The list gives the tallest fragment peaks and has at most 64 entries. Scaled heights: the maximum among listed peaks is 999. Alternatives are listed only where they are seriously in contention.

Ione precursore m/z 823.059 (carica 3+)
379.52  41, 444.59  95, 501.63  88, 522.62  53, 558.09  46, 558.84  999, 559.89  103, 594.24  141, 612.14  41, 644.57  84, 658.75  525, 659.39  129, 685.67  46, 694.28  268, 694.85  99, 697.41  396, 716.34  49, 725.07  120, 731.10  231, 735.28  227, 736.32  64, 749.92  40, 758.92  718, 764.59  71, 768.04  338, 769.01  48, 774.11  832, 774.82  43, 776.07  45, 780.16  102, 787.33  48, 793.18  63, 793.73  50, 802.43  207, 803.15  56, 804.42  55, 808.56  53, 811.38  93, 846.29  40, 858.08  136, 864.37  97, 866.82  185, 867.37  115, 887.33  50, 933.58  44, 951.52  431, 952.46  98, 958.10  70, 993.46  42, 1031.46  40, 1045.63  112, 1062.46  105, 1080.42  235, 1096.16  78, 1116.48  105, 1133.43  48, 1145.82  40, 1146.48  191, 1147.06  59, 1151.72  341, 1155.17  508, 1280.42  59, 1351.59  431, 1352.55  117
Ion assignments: {"735.28": "y4", "864.37": "y5 +E", "951.52": "y6 +S", "1080.42": "y7 +E", "1280.42": "y9 +EA", "1351.59": "y10 +A", "887.33": "b5", "444.59": "b5++", "501.63": "b6++ +N", "1116.48": "b7 +D", "558.84": "b7++", "594.24": "b8++ +A", "658.75": "b9++ +E", "694.28": "b10++ +A", "758.92": "b11++ +E", "802.43": "b12++ +S", "866.82": "b13++ +E", "1045.63": "b14++ +K(tmt)", "697.41": "b14+++", "1096.16": "b15++ +T", "731.10": "b15+++", "774.11": "b16+++ +E", "749.92": "b11-H2O++", "858.08": "b13-H2O++", "1062.46": "y16++ or y7-H2O", "1151.72": "y8 or b16-H2O++", "736.32": "y4 13C", "952.46": "y6 13C", "1352.55": "y10 13C"}
Shortlist:
1. (tmt)-NREEENDAEAESEK(tmt)TEE, probability 99%
Calculated mass: 2466.1400 Da
Share of listed intensity explained: 71%
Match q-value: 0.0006
From protein: Sec-independent protein translocase protein TatC (tatC, P69424)
Position in protein: 242-258
Protein's organism: Escherichia coli
Residues the ladder does not order: N1-E5

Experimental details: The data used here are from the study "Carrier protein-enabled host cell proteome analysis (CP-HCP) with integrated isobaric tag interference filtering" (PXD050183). The biological source of the sample is Escherichia coli. The proteins had been digested by trypsin. Spectra from Orbitrap Fusion, fragmentation method CID. MS2 resolution: low (0.5 m/z tolerance).